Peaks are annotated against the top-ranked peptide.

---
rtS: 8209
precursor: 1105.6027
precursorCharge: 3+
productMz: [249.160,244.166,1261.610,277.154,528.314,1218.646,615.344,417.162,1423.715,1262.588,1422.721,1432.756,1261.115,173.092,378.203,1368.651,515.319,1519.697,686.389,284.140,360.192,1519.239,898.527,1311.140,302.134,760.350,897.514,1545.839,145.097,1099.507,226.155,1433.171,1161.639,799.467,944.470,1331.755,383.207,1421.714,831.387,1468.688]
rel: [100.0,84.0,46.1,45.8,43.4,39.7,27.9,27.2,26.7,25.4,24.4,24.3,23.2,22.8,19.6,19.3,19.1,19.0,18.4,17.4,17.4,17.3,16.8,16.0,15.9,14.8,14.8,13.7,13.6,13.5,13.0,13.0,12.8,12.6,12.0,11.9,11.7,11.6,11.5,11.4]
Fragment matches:
* 528.314 = y5
* 615.344 = y6 +S
* 686.389 = y7 +A
* 799.467 = y8 +L
* 1161.639 = y11 +TNF
* 1218.646 = y12 +G
* 1545.839 = y15 +ITL
* 760.350 = b7
* 944.470 = b9 +LA
Proposed sequence: LPSFGEELAATKPDLTVITLGTNFLASPGNIK
Chance of being right: 90%
Modified residues: none | Chemical formula: C151H244N36O47 | Error: +1.6 ppm | Protein: Cell morphology protein (Bd2392, Q6MKJ6) | Position in protein: 96-127
Further peaks fit a co-eluting peptide: YITAEDVGTSVQDMEHIYMETPWVTGIPK, charge 3, m/z 1104.19; its peaks: y2 244.166, b2 277.154, b3 378.203, y5 515.319, y8 897.514, y12 1421.714

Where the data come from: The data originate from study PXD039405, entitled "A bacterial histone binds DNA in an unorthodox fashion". Whole cell extracts or sucrose-gradient fractions digested with LysC/trypsin (iST PreOmics kit); nano-LC C18 with DMSO/formic acid gradients; data-dependent positive mode on Q Exactive (HCD) or LTQ Orbitrap Velos (CID); MaxQuant label-free quantification. Conditions of this sample: organism: Bdellovibrio bacteriovorus; material: cells; extract: whole cell extract; method: Q Exactive, HCD, 120 min gradient. Protein digestion was performed with trypsin. Fragment ions were generated by HCD.